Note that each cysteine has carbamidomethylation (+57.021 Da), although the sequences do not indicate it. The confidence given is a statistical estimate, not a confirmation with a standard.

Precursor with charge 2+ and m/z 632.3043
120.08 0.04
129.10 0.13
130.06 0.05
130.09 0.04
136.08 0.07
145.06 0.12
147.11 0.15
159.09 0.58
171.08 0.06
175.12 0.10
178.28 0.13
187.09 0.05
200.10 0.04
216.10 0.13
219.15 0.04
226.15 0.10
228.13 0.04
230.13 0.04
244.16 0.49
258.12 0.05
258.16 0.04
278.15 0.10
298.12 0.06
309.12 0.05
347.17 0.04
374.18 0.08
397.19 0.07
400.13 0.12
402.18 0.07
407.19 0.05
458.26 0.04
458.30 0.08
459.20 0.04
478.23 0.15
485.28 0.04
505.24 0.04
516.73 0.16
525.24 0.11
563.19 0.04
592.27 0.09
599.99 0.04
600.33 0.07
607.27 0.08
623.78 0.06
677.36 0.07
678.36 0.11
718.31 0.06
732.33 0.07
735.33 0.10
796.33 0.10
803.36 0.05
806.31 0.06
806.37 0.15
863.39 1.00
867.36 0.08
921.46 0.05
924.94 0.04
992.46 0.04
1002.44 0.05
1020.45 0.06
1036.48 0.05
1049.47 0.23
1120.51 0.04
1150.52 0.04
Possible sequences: {"(-17.03)-QCQYKDTLPK": "99%"}
Molecular formula: C55H86N14O18S
Theoretical neutral mass: 1262.5965 Da
Explained intensity: 22%
Cleavages seen: 5 of 9
Source protein: Programmed cell death 6-interacting protein (PDCD6IP, Q8WUM4)
Labelled peaks: {"y1-H2O": 129.10, "y1-NH3": 130.09, "immonium Y": 136.08, "y1": 147.11, "y2-H2O": 226.15, "y2": 244.16, "b3": 400.13, "y4": 458.30, "b4": 563.19, "parent-NH3²⁺": 623.78, "b6": 806.31, "b8-H2O": 1002.44, "b8": 1020.45}

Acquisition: The specimen is from Homo sapiens. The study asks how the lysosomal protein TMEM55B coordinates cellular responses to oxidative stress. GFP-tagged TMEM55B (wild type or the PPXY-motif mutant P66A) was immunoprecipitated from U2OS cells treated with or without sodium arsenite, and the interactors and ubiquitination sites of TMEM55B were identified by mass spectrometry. Recorded for this sample: strain: U2OS; material: cells; genotype: overexpression of TMEM55B-GFP; extract: GFP immunoprecipitation, gel bands. Peptides were generated by digestion with trypsin. Data were collected with HCD fragmentation on Orbitrap Fusion Lumos.